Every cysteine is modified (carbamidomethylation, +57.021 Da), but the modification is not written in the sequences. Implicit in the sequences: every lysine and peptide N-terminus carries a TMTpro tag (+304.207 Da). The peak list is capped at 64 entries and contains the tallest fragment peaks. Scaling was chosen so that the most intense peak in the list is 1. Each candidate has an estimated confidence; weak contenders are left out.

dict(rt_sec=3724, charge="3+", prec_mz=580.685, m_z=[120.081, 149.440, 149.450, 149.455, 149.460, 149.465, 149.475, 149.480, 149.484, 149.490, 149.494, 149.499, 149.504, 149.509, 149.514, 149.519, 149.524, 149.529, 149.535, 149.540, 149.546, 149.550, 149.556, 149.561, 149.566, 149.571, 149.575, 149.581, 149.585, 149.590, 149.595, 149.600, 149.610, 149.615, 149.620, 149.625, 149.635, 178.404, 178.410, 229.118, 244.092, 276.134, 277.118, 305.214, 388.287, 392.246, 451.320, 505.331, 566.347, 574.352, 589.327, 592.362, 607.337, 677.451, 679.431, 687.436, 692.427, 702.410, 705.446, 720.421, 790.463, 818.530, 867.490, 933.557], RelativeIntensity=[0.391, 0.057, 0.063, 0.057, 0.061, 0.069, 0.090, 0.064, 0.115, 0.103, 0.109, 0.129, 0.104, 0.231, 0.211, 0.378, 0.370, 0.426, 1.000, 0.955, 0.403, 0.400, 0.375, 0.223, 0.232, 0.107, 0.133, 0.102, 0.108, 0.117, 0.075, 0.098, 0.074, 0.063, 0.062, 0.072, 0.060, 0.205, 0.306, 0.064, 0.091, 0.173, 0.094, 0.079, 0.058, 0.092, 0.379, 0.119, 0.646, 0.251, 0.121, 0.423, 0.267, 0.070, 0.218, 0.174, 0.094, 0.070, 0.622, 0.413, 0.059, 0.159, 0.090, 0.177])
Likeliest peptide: SISLLDQLDK (99%)
Elemental formula: C65[13C]14H136N14[15N]4O24 | Theoretical neutral mass: 1739.0326 Da | Cleavages seen: 9 of 9 | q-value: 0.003 | Protein match: Nucleolar protein 56 (NOP56, O00567) | Location: 171-180 | Termini: one end was not made by the enzyme | Residues whose order the peaks leave open: none
Interpreted peaks:
mz,ion
305.214,intact tag
392.246,b1
451.320,y1
505.331,b2
566.347,y2
574.352,b3-18
592.362,b3
677.451,a4
679.431,y3
687.436,b4-18
705.446,b4
790.463,y4-17
818.530,b5
933.557,b6

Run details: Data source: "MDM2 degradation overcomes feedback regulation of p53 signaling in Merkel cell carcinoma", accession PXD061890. The sample was obtained from Homo sapiens. For digestion, trypsin was used. Spectra were recorded on Orbitrap Fusion Lumos using HCD fragmentation.